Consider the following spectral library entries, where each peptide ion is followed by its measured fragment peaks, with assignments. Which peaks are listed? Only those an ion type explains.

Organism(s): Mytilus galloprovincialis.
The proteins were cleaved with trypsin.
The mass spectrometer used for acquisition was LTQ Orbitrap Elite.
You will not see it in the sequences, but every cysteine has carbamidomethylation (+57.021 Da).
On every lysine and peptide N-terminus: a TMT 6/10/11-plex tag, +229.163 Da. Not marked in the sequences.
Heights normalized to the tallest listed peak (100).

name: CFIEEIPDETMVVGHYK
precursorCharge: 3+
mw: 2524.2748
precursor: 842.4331
102.055: I = 7 Imm-E
110.071: I = 13 Imm-H
120.081: I = 5 Imm-F
167.092: I = 4 internal-GH-CO
185.092: I = 8 internal-PD-CO
195.088: I = 7 internal-GH
213.087: I = 18 internal-PD
230.170: I = 29 tag ion
259.092: I = 4 internal-EE
342.129: I = 16 internal-PDE
346.123: I = 4 internal-DET
362.207: I = 6 a1
376.275: I = 19 y1
390.200: I = 13 b1
443.176: I = 7 internal-PDET
509.273: I = 5 a2
537.269: I = 22 b2
539.339: I = 35 y2
650.353: I = 31 b3
676.397: I = 15 y3
733.419: I = 32 y4
779.395: I = 46 b4
832.486: I = 17 y5
880.439: I = 19 a5
908.438: I = 100 b5
1021.523: I = 43 b6
Confidence in the match: secure, 99%